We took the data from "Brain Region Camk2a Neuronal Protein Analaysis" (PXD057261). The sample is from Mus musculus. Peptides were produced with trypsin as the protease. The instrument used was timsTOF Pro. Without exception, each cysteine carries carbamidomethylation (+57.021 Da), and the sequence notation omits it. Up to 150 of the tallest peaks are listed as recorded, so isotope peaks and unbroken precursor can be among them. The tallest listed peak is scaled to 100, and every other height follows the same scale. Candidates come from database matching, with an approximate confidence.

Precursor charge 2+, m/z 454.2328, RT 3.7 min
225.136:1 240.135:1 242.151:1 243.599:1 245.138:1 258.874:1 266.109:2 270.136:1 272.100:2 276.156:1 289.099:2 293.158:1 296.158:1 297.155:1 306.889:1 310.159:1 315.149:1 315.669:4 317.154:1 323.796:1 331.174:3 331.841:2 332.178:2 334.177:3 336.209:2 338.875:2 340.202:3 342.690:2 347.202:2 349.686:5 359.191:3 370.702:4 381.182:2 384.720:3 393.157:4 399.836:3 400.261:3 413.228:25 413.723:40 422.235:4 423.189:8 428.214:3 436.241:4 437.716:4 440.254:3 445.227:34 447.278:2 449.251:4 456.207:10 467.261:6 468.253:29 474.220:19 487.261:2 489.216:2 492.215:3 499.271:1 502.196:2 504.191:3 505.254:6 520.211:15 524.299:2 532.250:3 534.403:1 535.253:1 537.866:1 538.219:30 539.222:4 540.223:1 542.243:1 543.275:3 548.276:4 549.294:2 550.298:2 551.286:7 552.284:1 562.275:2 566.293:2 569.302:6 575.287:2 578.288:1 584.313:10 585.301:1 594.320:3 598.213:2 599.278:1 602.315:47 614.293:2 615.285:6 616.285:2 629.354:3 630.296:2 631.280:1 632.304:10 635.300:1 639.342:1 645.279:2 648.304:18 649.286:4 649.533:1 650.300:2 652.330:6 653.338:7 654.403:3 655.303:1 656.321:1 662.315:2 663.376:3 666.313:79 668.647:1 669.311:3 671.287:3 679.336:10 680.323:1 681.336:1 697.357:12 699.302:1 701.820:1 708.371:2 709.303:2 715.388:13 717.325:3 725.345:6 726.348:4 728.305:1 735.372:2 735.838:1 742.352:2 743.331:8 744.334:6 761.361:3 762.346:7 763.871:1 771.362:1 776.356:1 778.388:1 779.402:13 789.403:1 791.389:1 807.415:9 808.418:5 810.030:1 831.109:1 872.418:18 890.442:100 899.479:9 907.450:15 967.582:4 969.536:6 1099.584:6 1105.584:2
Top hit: QIKDM[+15.9949]EK
Match probability: 0.99
Mods: oxidation on M5 | Molecular formula: C37H66N10O14S | Calculated monoisotopic mass: 906.4481 Da | Mass error: +3.3 ppm | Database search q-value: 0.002 | Protein match: EF-hand domain-containing protein D2 (Efhd2, Q9D8Y0) | Organism: Mus musculus | Measured neutral mass: 906.451 Da | Order taken from the database: none
Annotated peaks: [(666.313, "y5"), (602.315, "y5-CH4SO"), (445.227, "precursor-H2O 2+"), (538.219, "y4"), (468.253, "b4-NH3"), (474.220, "y4-CH4SO"), (648.304, "y5-H2O"), (520.211, "y4-H2O"), (779.402, "y6"), (697.357, "b6-CH4SO"), (632.304, "b5"), (423.189, "y3"), (743.331, "b6-H2O"), (744.334, "b6-H2O M+1"), (615.285, "b5-NH3"), (467.261, "b4-H2O"), (539.222, "y4 M+1"), (422.235, "precursor-CH4SO 2+"), (649.286, "y5-NH3"), (359.191, "y3-CH4SO"), (761.361, "b6"), (381.182, "b6 2+"), (614.293, "b5-H2O"), (616.285, "b5-NH3 M+1"), (242.151, "b2"), (276.156, "y2"), (540.223, "y4 M+2")]